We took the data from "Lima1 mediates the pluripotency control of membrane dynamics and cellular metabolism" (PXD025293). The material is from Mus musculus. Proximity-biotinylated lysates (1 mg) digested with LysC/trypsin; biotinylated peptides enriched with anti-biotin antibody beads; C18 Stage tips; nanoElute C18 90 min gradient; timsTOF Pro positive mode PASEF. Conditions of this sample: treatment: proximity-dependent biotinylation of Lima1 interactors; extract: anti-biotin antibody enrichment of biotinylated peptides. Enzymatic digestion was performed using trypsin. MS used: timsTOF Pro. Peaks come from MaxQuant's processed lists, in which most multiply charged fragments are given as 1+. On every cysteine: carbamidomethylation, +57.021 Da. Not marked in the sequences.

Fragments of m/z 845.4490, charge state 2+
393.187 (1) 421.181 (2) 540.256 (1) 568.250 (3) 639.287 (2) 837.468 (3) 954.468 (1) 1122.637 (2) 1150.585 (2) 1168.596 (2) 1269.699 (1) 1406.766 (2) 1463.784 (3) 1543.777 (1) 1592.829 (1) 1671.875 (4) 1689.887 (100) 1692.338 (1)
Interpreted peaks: 1689.887 (precursor); 568.250 (b5); 1463.784 (y13); 837.468 (y7); 1150.585 (b11-H2O); 421.181 (b4); 1122.637 (y10); 639.287 (b6); 1168.596 (b11); 1406.766 (y12); 1592.829 (y14); 393.187 (a4); 540.256 (a5); 1269.699 (y11); 954.468 (b9); 1543.777 (b14)
Match: PEGHFATITLTFIDK - 99%
Formula: C79H120N18O23; Calculated mass: 1688.8774 Da; Precursor mass error: +3.6 ppm; Intensity explained: 96%; Cleavages seen: 10 of 14; Protein's organism: Mus musculus; Precursor neutral mass: 1688.883 Da; Cleavage: one end was not made by the enzyme